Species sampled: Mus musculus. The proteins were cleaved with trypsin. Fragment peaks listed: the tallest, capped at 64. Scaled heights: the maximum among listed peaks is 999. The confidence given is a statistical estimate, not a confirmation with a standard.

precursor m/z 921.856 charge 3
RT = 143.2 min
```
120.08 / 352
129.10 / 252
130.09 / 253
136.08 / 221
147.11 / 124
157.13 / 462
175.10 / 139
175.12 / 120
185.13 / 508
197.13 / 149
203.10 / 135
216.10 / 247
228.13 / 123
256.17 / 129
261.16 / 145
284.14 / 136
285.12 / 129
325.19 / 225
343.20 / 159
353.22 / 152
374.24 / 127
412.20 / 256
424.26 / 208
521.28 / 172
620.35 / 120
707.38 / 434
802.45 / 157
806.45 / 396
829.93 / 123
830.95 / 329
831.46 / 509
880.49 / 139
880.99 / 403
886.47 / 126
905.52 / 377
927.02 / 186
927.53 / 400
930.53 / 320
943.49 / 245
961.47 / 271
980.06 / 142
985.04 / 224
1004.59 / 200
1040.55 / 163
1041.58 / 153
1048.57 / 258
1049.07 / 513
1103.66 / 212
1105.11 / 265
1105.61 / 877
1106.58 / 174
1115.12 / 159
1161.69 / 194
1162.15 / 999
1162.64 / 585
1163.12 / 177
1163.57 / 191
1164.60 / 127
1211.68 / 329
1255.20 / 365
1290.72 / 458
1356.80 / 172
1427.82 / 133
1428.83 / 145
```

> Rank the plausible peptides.
#1 ALASVLLQDHIRDLDVVVVSVAGAFR: 99%

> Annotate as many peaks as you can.
imm F = 120.08; a(2) = 157.13; y(1) = 175.12; b(2) = 185.13; int VAG = 228.13; b(3) = 256.17; b(4)-H2O = 325.19; b(4) = 343.20; b(5)-H2O = 424.26; y(5) = 521.28; y(6) = 620.35; y(7) = 707.38; y(8) = 806.45; b(15)²⁺ = 830.95; b(15)²⁺ M+1 = 831.46; b(16)²⁺ = 880.49; y(9) = 905.52; y(17)²⁺ = 927.02; y(17)²⁺ M+1 = 927.53; y(10) = 1004.59; b(10) = 1048.57; y(11) = 1103.66; y(20)²⁺ = 1105.11

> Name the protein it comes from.
Atlastin-3 (Atl3, Q91YH5), residues 45 to 70.